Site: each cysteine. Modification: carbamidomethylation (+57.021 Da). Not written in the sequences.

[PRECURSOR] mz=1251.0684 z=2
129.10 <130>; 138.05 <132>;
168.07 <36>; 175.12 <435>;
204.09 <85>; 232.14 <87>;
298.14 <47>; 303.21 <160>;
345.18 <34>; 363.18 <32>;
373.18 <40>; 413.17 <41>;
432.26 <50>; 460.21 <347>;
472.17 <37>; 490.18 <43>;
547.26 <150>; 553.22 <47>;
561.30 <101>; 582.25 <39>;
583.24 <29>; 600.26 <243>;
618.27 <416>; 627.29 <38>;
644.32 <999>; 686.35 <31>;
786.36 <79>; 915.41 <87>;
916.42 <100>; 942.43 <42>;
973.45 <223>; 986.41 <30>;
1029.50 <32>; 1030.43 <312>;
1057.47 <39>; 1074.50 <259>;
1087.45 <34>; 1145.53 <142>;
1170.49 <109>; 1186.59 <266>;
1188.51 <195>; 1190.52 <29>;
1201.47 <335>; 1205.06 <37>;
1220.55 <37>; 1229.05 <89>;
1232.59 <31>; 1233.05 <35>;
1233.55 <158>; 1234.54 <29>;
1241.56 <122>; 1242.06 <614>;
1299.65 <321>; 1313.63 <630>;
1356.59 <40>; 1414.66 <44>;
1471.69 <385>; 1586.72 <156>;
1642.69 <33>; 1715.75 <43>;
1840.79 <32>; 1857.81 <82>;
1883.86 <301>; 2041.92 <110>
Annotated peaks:
644.32  y6
1313.63  y14
1242.06  prec-18^2
175.12  y1
618.27  b6
1471.69  y16
460.21  b4
1030.43  b10
1883.86  y20
1074.50  y11
600.26  b6-18
973.45  y10
1188.51  b12
1586.72  y17
547.26  y5
1145.53  y12
2041.92  y22
1170.49  b12-18
916.42  y9
915.41  b9
232.14  y2
1857.81  b20
786.36  b8
298.14  internal PAE
1414.66  y15
1715.75  y18
942.43  y20^2
413.17  internal PAED
1356.59  b14
1057.47  y11-17
627.29  y6-17
345.18  b3
1087.45  b11
1840.79  b20-17
363.18  y3
Proposed peptide: KSEDGTPAEDGTPAATGGSQPPSMGR
Probability correct: 99%
Calculated mass: 2500.1136 Da; Bonds covered: 17 of 25

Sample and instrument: Sample from Homo sapiens. Digestion was done with trypsin. Fragmentation = HCD.